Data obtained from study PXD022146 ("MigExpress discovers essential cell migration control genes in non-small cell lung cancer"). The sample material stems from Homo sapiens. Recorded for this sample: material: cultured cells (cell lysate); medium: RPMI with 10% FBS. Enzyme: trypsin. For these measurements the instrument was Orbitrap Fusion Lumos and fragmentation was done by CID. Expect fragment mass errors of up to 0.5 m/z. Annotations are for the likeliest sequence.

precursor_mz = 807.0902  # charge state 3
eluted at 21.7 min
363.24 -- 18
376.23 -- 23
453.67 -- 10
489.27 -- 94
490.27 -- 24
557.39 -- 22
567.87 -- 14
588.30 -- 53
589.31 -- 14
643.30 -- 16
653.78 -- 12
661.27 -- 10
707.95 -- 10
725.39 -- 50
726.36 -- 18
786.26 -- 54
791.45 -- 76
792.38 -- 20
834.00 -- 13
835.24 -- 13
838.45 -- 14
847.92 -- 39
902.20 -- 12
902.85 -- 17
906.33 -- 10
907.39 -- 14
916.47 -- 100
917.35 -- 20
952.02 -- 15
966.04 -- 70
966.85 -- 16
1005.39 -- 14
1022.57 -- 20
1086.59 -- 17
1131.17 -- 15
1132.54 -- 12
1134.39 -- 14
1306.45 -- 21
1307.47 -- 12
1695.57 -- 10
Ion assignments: 376.23 -> y1, 489.27 -> y2, 588.30 -> y3, 725.39 -> y4, 363.24 -> y4^2+, 838.45 -> y5, 557.39 -> y7^2+, 643.30 -> y9^2+, 707.95 -> y10^2+, 906.33 -> b6, 453.67 -> b6^2+, 1005.39 -> b7, 1134.39 -> b8, 567.87 -> b8^2+, 1306.45 -> b10, 653.78 -> b10^2+, 791.45 -> b12^2+, 847.92 -> b13^2+, 916.47 -> b14^2+, 966.04 -> b15^2+, 907.39 -> b14-H2O^2+, 1022.57 -> b16^2+ or y16-H2O^2+, 490.27 -> y2 iso1, 589.31 -> y3 iso1, 726.36 -> y4 iso1, 1307.47 -> b10 iso1
Candidate: (+229.16)-QQTQ(-17.03)HAVEGDC(+57.02)DIHVLK(+229.16)
Match probability: 25%
Also possible: (+229.16)-Q(-17.03)QTQHAVEGDC(+57.02)DIHVLK(+229.16), probability 25%; (+229.16)-QQ(-17.03)TQHAVEGDC(+57.02)DIHVLK(+229.16), probability 25%
These differ only in where the modification sits.
Observed mass: 2418.249 Da